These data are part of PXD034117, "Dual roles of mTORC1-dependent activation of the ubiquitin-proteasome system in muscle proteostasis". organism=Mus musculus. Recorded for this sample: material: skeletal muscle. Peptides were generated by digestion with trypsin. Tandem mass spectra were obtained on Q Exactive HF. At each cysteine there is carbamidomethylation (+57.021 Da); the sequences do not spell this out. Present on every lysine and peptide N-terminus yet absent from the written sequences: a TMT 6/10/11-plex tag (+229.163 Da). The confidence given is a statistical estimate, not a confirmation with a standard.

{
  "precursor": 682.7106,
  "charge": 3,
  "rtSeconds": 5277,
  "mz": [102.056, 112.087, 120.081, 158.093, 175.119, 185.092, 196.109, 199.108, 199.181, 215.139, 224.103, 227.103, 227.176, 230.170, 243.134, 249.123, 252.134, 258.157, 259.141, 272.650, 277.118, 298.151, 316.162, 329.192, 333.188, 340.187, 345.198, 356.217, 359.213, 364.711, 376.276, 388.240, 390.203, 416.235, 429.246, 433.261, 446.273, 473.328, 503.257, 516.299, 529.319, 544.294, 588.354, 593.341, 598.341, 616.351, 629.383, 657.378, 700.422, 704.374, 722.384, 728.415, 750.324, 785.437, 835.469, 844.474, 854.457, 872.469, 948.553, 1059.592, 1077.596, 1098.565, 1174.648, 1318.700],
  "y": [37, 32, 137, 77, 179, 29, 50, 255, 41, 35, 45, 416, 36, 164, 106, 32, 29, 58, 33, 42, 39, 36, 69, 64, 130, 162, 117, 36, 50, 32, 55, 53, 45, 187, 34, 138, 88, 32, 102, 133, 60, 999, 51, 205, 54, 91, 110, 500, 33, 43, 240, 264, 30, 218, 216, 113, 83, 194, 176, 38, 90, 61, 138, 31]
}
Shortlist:
#1 DAQLAGSPELLEFLGTR (confidence 99%)
Modified residues: only the fixed ones | Elemental formula: C88[13C]4H149N22[15N]O29 | Monoisotopic mass: 2045.0996 Da | Matched intensity: 87% | Bond coverage: 15 of 16 | Residues the ladder does not order: G15-T16
Interpreted peaks: 175.119 = y1, 333.188 = y3, 446.273 = y4, 593.341 = y5, 722.384 = y6, 835.469 = y7, 948.553 = y8, 1077.596 = y9, 1174.648 = y10, 1318.700 = y12, 345.198 = b1, 416.235 = b2, 544.294 = b3, 657.378 = b4, 728.415 = b5, 785.437 = b6, 872.469 = b7, 1098.565 = b9, 158.093 = y1-NH3, 258.157 = y2-H2O, 259.141 = y2-NH3, 316.162 = y3-NH3, 429.246 = y4-NH3, 704.374 = y6-H2O, 1059.592 = y9-H2O, 854.457 = b7-H2O, 388.240 = a2, 516.299 = a3, 629.383 = a4, 700.422 = a5, 844.474 = a7, 185.092 = internal SP, 199.108 = internal PE-CO, 199.181 = internal LL-CO, 215.139 = internal EL-CO, 227.103 = internal PE, 227.176 = internal LL, 243.134 = internal EL, 249.123 = internal EF-CO, 277.118 = internal EF, 340.187 = internal PEL, 356.217 = internal ELL, 390.203 = internal LEF, 102.056 = imm E, 112.087 = imm R-NH3, 120.081 = imm F, 230.170 = intact tag